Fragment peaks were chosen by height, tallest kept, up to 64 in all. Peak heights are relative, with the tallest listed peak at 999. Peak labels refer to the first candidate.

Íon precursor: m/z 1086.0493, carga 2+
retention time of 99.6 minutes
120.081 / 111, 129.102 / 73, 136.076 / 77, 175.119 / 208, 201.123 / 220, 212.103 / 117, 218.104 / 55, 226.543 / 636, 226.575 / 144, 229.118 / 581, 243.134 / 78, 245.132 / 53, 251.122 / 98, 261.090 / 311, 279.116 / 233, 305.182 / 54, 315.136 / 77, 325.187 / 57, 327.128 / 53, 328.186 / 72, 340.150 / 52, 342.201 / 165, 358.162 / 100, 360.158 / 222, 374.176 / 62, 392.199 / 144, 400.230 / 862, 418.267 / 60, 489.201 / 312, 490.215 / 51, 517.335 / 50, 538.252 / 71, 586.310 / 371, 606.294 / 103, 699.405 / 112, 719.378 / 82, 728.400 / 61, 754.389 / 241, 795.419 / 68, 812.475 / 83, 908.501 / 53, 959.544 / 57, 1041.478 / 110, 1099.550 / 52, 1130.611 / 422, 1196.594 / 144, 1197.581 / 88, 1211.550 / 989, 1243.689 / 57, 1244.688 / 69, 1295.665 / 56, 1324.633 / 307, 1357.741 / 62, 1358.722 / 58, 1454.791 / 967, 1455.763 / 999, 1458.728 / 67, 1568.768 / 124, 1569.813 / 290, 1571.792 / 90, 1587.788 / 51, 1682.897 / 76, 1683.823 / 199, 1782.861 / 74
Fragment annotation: 175.119: y1; 400.230: y3; 586.310: y4; 812.475: y6; 959.544: y7; 1130.611: y9; 1243.689: y10; 1357.741: y11; 1454.791: y12; 1569.813: y13; 1682.897: y14; 229.118: b2; 360.158: b3; 489.201: b4; 719.378: y12-NH3(2+); 1568.768: b14-NH3; 201.123: a2; 212.103: int. PN; 243.134: int. EL; 245.132: int. LM; 261.090: int. ME; 325.187: int. PNI; 327.128: int. DPN; 340.150: int. ELD-H2O; 358.162: int. ELD; 374.176: int. LME; 120.081: F immonium; 1244.688: y10 M+1
Interpretation: DLMELDPNIGNFLLWPQR, confident
Calculated monoisotopic mass: 2170.0881 Da
Cleavages seen: 13 of 17
Source protein: Glutamate dehydrogenase (Ferpe_1357, H9UD41)
Peptide ends: one end was not made by the enzyme

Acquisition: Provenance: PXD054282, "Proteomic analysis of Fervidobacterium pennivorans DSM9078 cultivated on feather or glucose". The sample is from Fervidobacterium pennivorans DSM 9078. Sample details: strain: DSM 9078; genome: CP003260. Proteolysis was carried out with trypsin. Spectrometer: Orbitrap Exploris 480.